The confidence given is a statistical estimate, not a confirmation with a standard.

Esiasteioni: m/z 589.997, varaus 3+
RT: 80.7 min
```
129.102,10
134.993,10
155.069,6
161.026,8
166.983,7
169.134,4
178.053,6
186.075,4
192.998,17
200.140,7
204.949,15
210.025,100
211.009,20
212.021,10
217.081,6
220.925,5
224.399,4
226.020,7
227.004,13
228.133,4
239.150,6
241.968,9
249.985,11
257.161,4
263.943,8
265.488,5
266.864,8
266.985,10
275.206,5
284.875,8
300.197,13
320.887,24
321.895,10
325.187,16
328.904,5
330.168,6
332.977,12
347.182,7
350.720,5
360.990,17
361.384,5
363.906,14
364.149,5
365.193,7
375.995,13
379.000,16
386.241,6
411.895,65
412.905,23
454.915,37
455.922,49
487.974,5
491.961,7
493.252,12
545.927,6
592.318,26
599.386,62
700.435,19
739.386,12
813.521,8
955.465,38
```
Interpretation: NLHGAVFTDLTPVQKK (very high)
Modifications: none
Calculated monoisotopic mass: 1766.9679 Da
Bonds covered: 9 of 15
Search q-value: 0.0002
Annotation:
* 129.102 = y(1)-H2O
* 200.140 = a(2)
* 228.133 = b(2)
* 275.206 = y(2)
* 300.197 = y(5) 2+
* 325.187 = int PVQ
* 330.168 = int TDL
* 347.182 = b(3)-H2O
* 350.720 = y(6) 2+
* 364.149 = int FTD
* 365.193 = b(3)
* 386.241 = y(3)-NH3
* 493.252 = b(5)
* 592.318 = b(6)
* 599.386 = y(5)
* 700.435 = y(6)
* 739.386 = b(7)
* 813.521 = y(7)
* 955.465 = b(9)

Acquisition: The study's record names Leishmania tarentolae and Trypanosoma cruzi cruzi. Proteolytic enzyme: trypsin. Note that the instrument was Q Exactive.